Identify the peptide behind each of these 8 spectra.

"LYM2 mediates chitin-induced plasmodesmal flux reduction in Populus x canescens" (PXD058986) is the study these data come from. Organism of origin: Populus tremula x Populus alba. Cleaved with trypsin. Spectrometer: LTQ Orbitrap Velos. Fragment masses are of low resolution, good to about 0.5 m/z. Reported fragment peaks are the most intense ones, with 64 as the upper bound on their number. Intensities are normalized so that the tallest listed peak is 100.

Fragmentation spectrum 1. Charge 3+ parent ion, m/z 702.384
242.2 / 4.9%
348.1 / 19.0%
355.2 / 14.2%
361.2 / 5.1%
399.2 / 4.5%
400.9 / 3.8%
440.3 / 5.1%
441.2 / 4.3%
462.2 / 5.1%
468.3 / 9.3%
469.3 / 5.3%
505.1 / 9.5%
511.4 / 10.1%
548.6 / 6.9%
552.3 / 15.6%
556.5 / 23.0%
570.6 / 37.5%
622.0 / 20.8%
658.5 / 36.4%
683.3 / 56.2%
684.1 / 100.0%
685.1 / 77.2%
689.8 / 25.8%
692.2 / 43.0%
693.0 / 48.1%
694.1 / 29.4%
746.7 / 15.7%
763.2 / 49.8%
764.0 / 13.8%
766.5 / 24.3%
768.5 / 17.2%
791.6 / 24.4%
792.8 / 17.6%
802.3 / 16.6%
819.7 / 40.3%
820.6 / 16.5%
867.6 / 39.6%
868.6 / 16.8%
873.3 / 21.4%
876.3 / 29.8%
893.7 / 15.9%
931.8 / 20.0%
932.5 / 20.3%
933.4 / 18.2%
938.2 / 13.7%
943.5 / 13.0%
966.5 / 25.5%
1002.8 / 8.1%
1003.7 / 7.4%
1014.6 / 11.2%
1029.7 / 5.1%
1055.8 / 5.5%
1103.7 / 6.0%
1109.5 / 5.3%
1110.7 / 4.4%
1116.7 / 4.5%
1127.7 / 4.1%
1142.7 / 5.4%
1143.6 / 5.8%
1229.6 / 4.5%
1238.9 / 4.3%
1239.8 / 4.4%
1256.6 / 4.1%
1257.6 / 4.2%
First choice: (ac)-AQILLHGNLHVTIYEVDK
Probability correct: 0.99
Other candidates: none found
Assignments: 242.2 = b2, 355.2 = b3, 361.2 = y3, 468.3 = b4, 552.3 = y9^2+, 570.6 = b10^2+, 763.2 = y13^2+, 766.5 = y6, 819.7 = y14^2+, 867.6 = y7, 868.6 = y7 13C, 873.3 = b15^2+, 876.3 = y15^2+, 932.5 = y16^2+, 966.5 = y8, 1002.8 = b9, 1103.7 = y9, 1238.9 = b11

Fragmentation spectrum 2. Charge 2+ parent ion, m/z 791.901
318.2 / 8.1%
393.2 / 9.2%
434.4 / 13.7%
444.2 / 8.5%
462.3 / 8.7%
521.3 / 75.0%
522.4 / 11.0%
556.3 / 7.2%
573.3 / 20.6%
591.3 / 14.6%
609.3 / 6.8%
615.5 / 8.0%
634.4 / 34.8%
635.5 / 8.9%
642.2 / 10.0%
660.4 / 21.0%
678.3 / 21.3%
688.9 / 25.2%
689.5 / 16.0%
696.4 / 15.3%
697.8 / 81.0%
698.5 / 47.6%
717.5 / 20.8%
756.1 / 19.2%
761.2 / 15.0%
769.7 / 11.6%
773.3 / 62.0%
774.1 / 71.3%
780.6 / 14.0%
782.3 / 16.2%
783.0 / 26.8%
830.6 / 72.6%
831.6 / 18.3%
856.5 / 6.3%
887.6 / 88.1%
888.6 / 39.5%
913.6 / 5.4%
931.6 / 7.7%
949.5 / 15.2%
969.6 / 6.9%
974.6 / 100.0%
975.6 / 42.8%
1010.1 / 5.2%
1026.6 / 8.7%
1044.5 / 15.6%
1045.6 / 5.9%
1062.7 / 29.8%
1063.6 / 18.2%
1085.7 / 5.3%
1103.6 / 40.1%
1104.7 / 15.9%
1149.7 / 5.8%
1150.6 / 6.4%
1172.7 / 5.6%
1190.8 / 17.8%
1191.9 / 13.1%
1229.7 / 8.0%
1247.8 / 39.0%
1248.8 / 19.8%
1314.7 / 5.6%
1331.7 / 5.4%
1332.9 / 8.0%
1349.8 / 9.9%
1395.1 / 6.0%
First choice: STFGSESGPVISSISK
Probability correct: 0.99
Other candidates: none found
Assignments: 318.2 = b3-H2O, 393.2 = b4, 434.4 = y4, 462.3 = b5-H2O, 521.3 = y5, 522.4 = y5 13C, 591.3 = b6-H2O, 609.3 = b6, 615.5 = y13-H2O^2+, 634.4 = y6, 635.5 = y6 13C, 678.3 = b7-H2O, 696.4 = b7, 697.8 = y14^2+, 783.0 = precursor-H2O^2+, 830.6 = y8, 831.6 = y8 13C, 887.6 = y9, 888.6 = y9 13C, 931.6 = b10-H2O, 949.5 = b10, 974.6 = y10, 975.6 = y10 13C, 1044.5 = b11-H2O, 1062.7 = b11, 1063.6 = b11 13C, 1085.7 = y11-H2O, 1103.6 = y11, 1104.7 = y11 13C, 1149.7 = b12, 1172.7 = y12-H2O, 1190.8 = y12, 1191.9 = y12 13C, 1229.7 = y13-H2O, 1247.8 = y13, 1248.8 = y13 13C, 1331.7 = b14-H2O, 1349.8 = b14

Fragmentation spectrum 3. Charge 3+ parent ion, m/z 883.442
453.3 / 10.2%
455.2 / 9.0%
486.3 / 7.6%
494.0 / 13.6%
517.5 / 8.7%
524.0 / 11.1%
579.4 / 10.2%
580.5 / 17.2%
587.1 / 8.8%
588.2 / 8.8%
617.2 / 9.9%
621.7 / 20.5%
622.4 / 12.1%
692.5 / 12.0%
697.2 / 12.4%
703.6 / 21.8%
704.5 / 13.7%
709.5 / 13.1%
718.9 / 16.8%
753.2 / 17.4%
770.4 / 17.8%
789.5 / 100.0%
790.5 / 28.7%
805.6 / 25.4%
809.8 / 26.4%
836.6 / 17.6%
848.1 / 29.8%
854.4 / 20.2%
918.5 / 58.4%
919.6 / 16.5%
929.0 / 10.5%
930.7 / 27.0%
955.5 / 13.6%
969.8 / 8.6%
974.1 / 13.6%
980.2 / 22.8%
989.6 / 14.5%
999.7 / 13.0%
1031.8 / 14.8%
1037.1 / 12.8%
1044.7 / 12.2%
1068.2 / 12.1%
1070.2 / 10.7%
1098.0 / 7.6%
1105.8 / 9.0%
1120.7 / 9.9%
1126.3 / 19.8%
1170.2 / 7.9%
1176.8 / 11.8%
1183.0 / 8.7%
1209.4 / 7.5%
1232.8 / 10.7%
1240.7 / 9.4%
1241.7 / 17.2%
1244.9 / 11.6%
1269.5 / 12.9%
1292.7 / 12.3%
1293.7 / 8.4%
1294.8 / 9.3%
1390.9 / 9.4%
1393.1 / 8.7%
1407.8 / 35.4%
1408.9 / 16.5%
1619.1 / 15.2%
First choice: DAVLLGSQDESEYPLIEPLPSYGR
Probability correct: 0.90
Other candidates: none found
Assignments: 579.4 = y5, 692.5 = y6, 753.2 = b14^2+, 789.5 = y7, 790.5 = y7 13C, 918.5 = y8, 919.6 = y8 13C, 930.7 = b17^2+, 1209.4 = b22^2+, 1241.7 = y11, 1407.8 = b13, 1408.9 = b13 13C

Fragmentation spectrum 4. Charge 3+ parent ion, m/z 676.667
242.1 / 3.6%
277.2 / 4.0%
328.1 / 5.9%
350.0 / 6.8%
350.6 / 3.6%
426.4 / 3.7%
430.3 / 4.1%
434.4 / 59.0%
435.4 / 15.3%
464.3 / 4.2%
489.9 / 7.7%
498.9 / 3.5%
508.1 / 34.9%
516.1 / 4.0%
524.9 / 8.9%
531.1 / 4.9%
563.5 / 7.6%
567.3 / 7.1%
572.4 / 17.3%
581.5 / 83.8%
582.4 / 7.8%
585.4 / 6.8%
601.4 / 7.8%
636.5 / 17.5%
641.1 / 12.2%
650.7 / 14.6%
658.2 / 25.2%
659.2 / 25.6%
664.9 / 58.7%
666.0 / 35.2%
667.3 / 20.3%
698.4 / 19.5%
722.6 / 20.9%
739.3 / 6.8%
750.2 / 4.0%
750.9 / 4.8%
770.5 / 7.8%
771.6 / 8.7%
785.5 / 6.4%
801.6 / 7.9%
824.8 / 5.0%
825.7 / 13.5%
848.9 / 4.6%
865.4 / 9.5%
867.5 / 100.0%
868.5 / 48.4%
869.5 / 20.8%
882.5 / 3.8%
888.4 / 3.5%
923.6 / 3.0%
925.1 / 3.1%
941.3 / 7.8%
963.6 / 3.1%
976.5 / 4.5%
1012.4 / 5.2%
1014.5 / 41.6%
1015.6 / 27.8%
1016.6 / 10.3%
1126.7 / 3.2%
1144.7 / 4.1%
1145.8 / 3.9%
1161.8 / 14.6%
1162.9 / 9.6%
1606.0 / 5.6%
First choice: LASQNALSTQFPAFC(cam)SSAK
Probability correct: 0.90
Other candidates: none found
Assignments: 434.4 = y8^2+, 508.1 = y9^2+ or b10^2+, 567.3 = b6-H2O, 581.5 = b11^2+, 585.4 = b6, 664.9 = b13^2+, 698.4 = b7, 722.6 = y13^2+, 770.5 = y7, 785.5 = b8, 867.5 = y8, 868.5 = y8 13C, 1014.5 = y9 or b10, 1161.8 = b11, 1162.9 = b11 13C

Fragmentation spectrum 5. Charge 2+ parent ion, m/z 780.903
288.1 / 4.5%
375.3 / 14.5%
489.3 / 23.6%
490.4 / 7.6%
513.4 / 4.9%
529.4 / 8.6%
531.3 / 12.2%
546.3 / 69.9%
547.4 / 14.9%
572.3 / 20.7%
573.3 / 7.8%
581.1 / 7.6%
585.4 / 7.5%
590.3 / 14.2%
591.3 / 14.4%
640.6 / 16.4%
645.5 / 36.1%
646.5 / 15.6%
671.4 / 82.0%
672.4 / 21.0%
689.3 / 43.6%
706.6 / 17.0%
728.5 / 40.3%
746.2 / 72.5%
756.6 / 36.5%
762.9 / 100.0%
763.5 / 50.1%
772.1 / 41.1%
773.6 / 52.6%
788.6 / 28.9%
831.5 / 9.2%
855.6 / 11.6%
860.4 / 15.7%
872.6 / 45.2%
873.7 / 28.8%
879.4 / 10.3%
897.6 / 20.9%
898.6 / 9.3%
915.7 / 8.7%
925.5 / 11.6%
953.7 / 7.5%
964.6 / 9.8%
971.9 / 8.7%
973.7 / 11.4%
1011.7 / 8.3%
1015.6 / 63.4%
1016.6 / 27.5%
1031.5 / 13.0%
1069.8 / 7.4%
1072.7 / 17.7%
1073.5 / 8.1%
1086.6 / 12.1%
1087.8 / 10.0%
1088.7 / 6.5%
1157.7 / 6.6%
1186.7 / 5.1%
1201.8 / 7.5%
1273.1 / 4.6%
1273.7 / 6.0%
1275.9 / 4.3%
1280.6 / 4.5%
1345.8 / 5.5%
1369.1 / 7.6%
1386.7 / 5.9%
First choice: (pyro)-QVYDTVVQVGNSIR
Probability correct: 0.99
Other candidates: none found
Assignments: 288.1 = y2, 375.3 = y3, 489.3 = b4 or y4, 529.4 = y5-NH3, 546.3 = y5, 547.4 = y5 13C, 572.3 = b5-H2O, 585.4 = y11-H2O^2+, 590.3 = b5, 645.5 = y6, 646.5 = y6 13C, 671.4 = b6-H2O, 689.3 = b6, 772.1 = precursor-H2O^2+, 773.6 = y7, 788.6 = b7, 855.6 = y8-NH3, 872.6 = y8, 873.7 = y8 13C, 953.7 = y9-H2O, 1015.6 = b9, 1016.6 = b9 13C, 1072.7 = y10 or b10, 1186.7 = b11, 1273.7 = b12, 1386.7 = b13

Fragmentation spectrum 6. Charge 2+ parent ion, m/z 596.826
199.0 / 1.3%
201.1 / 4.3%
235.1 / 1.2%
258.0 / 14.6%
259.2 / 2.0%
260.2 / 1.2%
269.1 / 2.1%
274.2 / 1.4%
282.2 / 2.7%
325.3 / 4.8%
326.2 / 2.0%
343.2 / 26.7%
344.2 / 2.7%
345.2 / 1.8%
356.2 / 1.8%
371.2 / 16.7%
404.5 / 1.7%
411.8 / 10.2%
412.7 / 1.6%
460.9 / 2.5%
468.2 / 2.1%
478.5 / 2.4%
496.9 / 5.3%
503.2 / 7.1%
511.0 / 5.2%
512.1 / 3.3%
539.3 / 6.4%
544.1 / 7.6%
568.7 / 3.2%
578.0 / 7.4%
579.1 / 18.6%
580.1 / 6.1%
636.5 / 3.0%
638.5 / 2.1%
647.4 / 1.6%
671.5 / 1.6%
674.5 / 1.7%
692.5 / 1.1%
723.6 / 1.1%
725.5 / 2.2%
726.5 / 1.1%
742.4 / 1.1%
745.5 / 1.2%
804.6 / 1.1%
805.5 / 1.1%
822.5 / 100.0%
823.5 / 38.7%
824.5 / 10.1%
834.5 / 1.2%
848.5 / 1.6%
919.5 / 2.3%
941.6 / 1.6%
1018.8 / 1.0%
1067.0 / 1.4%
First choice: AEGIPSVGHAVR
Probability correct: 0.99
Other candidates: none found
Assignments: 201.1 = b2, 258.0 = b3, 343.2 = a4, 371.2 = b4, 411.8 = y8^2+, 468.2 = b5, 496.9 = y10^2+, 539.3 = y5, 638.5 = y6, 725.5 = y7, 726.5 = y7 13C, 822.5 = y8, 823.5 = y8 13C, 919.5 = b10

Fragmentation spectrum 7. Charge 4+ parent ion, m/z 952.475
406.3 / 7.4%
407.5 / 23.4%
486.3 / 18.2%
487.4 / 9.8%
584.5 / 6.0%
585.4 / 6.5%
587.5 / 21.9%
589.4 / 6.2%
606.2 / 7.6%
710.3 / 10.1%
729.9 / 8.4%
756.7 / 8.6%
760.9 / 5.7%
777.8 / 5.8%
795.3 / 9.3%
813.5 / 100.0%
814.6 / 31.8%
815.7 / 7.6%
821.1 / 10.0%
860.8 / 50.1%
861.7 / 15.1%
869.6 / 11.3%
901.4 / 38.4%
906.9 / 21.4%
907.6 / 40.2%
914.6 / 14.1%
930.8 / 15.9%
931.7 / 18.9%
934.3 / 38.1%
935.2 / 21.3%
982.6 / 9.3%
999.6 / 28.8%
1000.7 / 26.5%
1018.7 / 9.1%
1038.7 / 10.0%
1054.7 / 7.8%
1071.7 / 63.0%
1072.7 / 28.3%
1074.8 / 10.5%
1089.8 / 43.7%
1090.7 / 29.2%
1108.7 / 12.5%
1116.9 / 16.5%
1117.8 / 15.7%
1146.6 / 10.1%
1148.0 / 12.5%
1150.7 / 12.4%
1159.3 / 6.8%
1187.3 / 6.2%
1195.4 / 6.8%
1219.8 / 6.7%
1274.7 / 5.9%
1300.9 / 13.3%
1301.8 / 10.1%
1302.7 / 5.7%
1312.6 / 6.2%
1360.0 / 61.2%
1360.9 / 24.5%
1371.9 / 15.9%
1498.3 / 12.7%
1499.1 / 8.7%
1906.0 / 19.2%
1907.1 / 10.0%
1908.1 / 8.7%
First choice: GLIQATYLASAPPSM(ox)DVLGETSGIASNFGEPETPTLR
Probability correct: 0.90
Other candidates: none found
Assignments: 407.5 = y7^2+, 486.3 = y4, 584.5 = b6, 587.5 = y5, 710.3 = y13^2+, 813.5 = y7, 814.6 = y7 13C, 860.8 = b8, 861.7 = b8 13C, 931.7 = b9, 999.6 = y9, 1018.7 = b10, 1038.7 = y20^2+, 1071.7 = b11-H2O, 1072.7 = b11-H2O 13C, 1089.8 = b11, 1090.7 = b11 13C, 1146.6 = y10, 1195.4 = b24^2+, 1360.0 = y26^2+, 1906.0 = y18, 1907.1 = y18 13C

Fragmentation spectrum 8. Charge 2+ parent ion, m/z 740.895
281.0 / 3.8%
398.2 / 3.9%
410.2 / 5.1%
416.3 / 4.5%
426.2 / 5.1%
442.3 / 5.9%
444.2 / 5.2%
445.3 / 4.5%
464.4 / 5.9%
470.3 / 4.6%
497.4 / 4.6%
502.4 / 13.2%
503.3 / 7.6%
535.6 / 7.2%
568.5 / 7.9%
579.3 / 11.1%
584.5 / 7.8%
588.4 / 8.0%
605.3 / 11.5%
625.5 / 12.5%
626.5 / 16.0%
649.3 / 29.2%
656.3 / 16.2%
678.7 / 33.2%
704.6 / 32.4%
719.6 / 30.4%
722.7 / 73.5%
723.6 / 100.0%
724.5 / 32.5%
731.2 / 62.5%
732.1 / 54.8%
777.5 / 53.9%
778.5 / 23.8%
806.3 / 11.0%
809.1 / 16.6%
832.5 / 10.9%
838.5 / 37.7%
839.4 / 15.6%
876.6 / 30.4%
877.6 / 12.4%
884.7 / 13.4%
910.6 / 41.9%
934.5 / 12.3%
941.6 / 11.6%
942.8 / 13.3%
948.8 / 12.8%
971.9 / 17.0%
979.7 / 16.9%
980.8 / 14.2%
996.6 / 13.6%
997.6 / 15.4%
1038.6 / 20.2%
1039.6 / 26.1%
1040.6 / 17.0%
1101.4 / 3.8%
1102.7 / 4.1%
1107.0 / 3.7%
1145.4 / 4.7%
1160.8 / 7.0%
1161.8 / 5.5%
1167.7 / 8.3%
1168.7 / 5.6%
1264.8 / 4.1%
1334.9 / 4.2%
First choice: IAEQYVGAFGNIAK
Probability correct: 0.99
Other candidates: none found
Assignments: 442.3 = b4, 502.4 = y5, 584.5 = y11^2+, 588.4 = b5-NH3, 605.3 = b5, 649.3 = y6 or y12^2+, 704.6 = b6, 777.5 = y8, 778.5 = y8 13C, 832.5 = b8, 876.6 = y9, 877.6 = y9 13C, 979.7 = b9, 1039.6 = y10, 1040.6 = y10 13C, 1167.7 = y11, 1168.7 = y11 13C, 1334.9 = b13